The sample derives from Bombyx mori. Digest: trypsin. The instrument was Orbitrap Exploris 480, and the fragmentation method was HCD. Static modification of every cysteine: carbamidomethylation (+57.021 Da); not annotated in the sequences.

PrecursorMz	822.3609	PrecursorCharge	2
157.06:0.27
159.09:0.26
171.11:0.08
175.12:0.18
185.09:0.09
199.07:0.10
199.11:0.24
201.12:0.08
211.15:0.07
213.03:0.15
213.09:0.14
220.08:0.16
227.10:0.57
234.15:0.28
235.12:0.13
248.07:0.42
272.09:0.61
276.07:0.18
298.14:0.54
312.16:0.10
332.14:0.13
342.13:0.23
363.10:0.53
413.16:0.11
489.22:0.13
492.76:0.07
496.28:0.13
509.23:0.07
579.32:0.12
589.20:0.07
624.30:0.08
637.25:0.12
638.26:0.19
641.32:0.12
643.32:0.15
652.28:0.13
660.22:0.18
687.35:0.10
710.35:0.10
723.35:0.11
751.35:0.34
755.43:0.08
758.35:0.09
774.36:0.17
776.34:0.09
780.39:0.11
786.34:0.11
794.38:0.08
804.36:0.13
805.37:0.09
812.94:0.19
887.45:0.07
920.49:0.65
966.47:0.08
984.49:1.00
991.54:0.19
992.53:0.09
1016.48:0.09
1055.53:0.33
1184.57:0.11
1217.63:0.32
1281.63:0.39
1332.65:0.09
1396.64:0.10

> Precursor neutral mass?
First m/z − 1.00728, then × 2: 1642.707 Da.

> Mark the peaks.
- 234.15: y(2)
- 496.28: y(4)
- 643.32: y(5)
- 774.36: y(6)
- 887.45: y(7)
- 984.49: y(8)
- 492.76: y(8)++
- 1055.53: y(9)
- 1184.57: y(10)
- 1281.63: y(11)
- 641.32: y(11)++
- 1396.64: y(12)
- 248.07: b(2)
- 363.10: b(3)
- 589.20: b(5)
- 660.22: b(6)
- 920.49: y(8)-CH4SO
- 966.47: y(8)-H2O
- 991.54: y(9)-CH4SO
- 1217.63: y(11)-CH4SO
- 1332.65: y(12)-CH4SO
- 220.08: a(2)
- 298.14: internal-PEA
- 342.13: internal-DPE
- 489.22: internal-PLMM[Oxidation]
- 652.28: internal-PLMM[Oxidation]Y
- 751.35: internal-PLMM[Oxidation]YV

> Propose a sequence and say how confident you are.
1. SCDPEAPLMM[Oxidation]YVSK: 95%